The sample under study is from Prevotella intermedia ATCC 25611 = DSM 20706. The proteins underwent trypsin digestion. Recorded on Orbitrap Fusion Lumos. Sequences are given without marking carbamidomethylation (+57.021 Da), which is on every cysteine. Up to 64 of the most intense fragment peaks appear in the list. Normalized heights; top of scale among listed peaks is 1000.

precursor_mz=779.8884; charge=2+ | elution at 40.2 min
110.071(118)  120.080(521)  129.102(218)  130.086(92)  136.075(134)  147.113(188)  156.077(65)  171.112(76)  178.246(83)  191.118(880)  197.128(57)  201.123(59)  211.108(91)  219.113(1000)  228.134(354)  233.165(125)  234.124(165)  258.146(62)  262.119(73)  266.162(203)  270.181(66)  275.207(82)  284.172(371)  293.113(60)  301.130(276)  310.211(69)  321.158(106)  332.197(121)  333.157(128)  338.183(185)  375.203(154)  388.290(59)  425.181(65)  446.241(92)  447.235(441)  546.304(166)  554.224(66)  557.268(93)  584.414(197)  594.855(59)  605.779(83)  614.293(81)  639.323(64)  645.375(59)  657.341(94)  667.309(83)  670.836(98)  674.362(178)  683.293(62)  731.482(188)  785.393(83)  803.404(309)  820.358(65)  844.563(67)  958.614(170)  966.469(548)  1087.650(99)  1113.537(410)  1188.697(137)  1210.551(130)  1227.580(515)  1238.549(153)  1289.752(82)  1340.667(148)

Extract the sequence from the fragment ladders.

In neutral form, the 2+ precursor at m/z 779.8884 has a mass of 1557.762 Da.

Series: y; read from: C-terminus; start: water plus a proton (19.018):
y1 147.113: +128.095 = K
y2 284.172: +137.059 = H
y3 447.235: +163.063 = Y
y4 546.304: +99.069 = V
y5 674.362: +128.058 = Q
y6 803.404: +129.042 = E
y7 966.469: +163.065 = Y
y8 1113.537: +147.068 = F
y9 1227.580: +114.043 = N
y10 1340.667: +113.087 = L/I
MH+ exceeds the last y ion by 218.10, corresponding to possibly A + F

Reading from the N-terminal end, the b series starts at a proton (1.007):
b2 219.113: +218.106 = possibly A + F
b3 332.197: +113.084 = L/I
b4 446.241: +114.044 = N

What the steps support is [218.106]LNFYEQVYHK; they leave the rest open. L is written for L/I.

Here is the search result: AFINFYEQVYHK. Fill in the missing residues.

- AF: calculated 218.106, observed 218.106
Peptide mass: 1557.762 Da (calculated).

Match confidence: 0.99
Fragment assignments: 219.113 -> b2 | 191.118 -> a2 | 966.469 -> y7 | 120.080 -> F immonium | 1227.580 -> y9 | 447.235 -> y3 | 1113.537 -> y8 | 284.172 -> y2 | 228.134 -> internal IN | 803.404 -> y6 | 301.130 -> internal YH | 129.102 -> y1-H2O | 266.162 -> y2-H2O | 147.113 -> y1 | 674.362 -> y5 | 546.304 -> y4 | 234.124 -> internal NF-CO | 375.203 -> internal FIN | 1340.667 -> y10 | 136.075 -> Y immonium | 1210.551 -> y9-NH3 | 332.197 -> b3 | 110.071 -> H immonium | 670.836 -> y10++ | 657.341 -> y5-NH3 | 557.268 -> y8++ | 130.086 -> y1-NH3 | 446.241 -> b4 | 605.779 -> y9-NH3++ | 785.393 -> y6-H2O | 614.293 -> y9++ | 262.119 -> internal NF | 554.224 -> internal NFYE | 425.181 -> internal NFY | 293.113 -> internal YE
Likely co-fragmented peptide: IGVTTENIFPVIKK, charge 2, m/z 779.96; its peaks: 171.112 -> b2 | 270.181 -> b3 | 275.207 -> y2 | 388.290 -> y3 | 584.414 -> y5 | 731.482 -> y6 | 844.563 -> y7 | 958.614 -> y8 | 1087.650 -> y9 | 1188.697 -> y10 | 1289.752 -> y11